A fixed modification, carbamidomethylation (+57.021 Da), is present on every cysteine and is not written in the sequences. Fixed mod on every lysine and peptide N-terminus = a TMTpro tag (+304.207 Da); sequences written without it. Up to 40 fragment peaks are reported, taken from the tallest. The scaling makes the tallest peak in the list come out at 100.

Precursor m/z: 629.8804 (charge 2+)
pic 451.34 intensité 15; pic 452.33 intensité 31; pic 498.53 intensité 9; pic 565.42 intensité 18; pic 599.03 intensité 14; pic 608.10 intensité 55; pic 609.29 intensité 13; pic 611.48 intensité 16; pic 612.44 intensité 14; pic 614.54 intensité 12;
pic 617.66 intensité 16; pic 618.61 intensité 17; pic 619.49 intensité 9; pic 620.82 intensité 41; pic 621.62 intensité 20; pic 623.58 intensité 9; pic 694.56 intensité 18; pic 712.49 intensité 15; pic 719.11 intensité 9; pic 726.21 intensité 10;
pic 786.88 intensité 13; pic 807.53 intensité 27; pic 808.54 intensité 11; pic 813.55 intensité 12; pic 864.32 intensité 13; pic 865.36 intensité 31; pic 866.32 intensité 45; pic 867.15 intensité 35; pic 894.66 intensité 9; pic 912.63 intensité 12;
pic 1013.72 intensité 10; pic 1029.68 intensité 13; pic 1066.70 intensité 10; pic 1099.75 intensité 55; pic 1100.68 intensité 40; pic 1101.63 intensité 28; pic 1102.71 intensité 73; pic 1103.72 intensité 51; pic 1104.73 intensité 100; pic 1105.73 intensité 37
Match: FIFTVTAR
Posterior probability: 0.99
Modifications: only the fixed ones
Mass error: +4.5 ppm
Matched intensity: 22%
Backbone bonds with an ion: 6 of 7
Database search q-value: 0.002
Species: Homo sapiens
Matched peaks: precursor-H2O++ at 620.82; b1 at 452.33; y7 at 807.53; b2 at 565.42; b3-H2O or y6 at 694.56; b3 at 712.49; b4 at 813.55; b5 at 912.63; y7 iso1 at 808.54; b7-H2O at 1066.70; b6 at 1013.72; b5-H2O at 894.66

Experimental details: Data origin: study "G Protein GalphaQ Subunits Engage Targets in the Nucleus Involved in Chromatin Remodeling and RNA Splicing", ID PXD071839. The sample was obtained from Homo sapiens. The sample: strain: HEK293A; material: cells; extract: streptavidin pulldown of biotinylated proteins; multiplexed conditions: Galphaq(Q209L)-TurboID, Galphaq(wild type)-TurboID, TurboID-CaaX control. The proteins had been digested by trypsin. Precursors were fragmented using CID; instrument: Orbitrap Fusion. The fragment scans are low resolution (about ±0.5 m/z).